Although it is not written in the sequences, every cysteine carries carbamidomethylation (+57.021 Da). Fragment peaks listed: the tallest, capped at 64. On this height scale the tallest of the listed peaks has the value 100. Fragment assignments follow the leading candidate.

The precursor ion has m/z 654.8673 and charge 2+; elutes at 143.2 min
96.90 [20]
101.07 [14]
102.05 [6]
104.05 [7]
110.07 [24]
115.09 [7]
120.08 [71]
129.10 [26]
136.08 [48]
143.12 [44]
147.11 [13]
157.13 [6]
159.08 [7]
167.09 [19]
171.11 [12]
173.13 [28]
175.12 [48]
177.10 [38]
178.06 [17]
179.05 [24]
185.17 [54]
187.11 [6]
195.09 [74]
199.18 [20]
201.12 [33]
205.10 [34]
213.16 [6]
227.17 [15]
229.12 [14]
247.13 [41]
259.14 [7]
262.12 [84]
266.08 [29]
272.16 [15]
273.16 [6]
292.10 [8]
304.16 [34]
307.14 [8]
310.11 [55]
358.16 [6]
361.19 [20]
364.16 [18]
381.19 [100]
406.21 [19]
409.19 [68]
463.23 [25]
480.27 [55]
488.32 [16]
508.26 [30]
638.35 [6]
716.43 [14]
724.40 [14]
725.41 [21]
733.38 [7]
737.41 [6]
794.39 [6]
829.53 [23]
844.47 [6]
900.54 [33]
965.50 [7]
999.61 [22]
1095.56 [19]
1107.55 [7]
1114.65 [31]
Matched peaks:
mz,ion
175.12,y1
488.32,y4
716.43,y6
829.53,y7
900.54,y8
999.61,y9
1114.65,y10
195.09,b2
310.11,b3
409.19,b4
292.10,b3-H2O
167.09,a2
110.07,imm. H
Peptide call: GHDVAILDSLIR
Probability correct: 99%
PTMs: none
Molecular formula: C57H97N17O18
Mass error: +0.2 ppm
Matched intensity: 27%
Observed mass: 1307.720 Da
Stretches of unproven order: G1-H2, L7-D8, S9-I11

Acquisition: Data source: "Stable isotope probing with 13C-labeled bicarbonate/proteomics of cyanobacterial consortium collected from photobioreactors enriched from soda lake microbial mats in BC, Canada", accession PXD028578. The sample: organism: cyanobacterial consortium (Candidatus Phormidium alkaliphilum with heterotrophic bacteria); material: cell pellet; treatment: 13C-bicarbonate (2% 13C); setting: stirred photobioreactor, 16:8 h light:dark. Cleavage enzyme: trypsin. The measurements used Q Exactive as the mass spectrometer and HCD for fragmentation.